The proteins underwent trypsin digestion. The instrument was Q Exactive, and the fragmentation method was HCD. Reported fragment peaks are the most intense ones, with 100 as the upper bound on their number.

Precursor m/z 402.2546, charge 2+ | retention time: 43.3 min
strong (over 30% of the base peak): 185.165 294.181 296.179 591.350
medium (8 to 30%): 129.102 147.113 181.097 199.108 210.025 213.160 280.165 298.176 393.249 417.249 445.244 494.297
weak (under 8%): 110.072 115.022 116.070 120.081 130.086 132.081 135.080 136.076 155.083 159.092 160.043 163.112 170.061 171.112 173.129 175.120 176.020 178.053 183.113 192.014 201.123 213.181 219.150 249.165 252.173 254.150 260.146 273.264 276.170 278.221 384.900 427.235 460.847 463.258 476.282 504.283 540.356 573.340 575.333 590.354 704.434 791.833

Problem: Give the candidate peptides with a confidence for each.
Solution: VLPTVFK
Chance of being right: 95%

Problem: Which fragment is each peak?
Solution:
y(1)	147.11
y(2)	294.18
y(3)	393.25
y(4)	494.30
y(5)	591.35
y(5)^2	296.18
y(6)	704.43
b(2)	213.16
y(1)-18	129.10
y(1)-17	130.09
y(2)-18	276.17
y(4)-18	476.28
y(5)-18	573.34
a(2)	185.17
internal-PT-28	171.11
internal-TV-28	173.13
internal-PT-18	181.10
internal-TV-18	183.11
internal-PT	199.11
internal-TV	201.12
internal-PTV-18	280.17
internal-PTV	298.18
internal-PTVF	445.24
imm F	120.08

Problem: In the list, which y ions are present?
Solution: y1, y2, y3, y4, y5 and y6.

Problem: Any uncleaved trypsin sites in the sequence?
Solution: The peptide contains none.

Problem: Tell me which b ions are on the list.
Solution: b2.

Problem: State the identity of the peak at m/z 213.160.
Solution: What appears at m/z 213.160 is b(2), namely the first 2 residues (VL), charge 1+.